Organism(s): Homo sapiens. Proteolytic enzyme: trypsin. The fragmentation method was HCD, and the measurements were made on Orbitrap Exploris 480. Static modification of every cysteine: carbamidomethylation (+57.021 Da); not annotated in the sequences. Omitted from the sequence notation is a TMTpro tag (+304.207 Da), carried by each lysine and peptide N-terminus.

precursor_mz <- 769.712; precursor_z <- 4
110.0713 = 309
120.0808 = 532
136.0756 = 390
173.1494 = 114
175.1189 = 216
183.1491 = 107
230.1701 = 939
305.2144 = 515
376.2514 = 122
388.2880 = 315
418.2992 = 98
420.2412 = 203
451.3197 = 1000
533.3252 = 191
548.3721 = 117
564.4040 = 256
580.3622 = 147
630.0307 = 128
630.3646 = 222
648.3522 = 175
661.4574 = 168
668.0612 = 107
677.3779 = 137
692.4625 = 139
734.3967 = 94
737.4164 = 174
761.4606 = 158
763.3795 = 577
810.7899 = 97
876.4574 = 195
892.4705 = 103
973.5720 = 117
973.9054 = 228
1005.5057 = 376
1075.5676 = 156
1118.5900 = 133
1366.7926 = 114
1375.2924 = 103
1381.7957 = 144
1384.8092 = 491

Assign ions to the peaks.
{"451.3197": "y_1 +K", "580.3622": "y_2 +E", "420.2412": "b_1 +D", "533.3252": "b_2 +I", "648.3522": "b_3 +D", "763.3795": "b_4 +D", "876.4574": "b_5 +L", "1005.5057": "b_6 +E", "1118.5900": "b_7 +L", "305.2144": "whole tag"}

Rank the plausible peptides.
DIDDLELTLAKVEKEK
Confidence: secure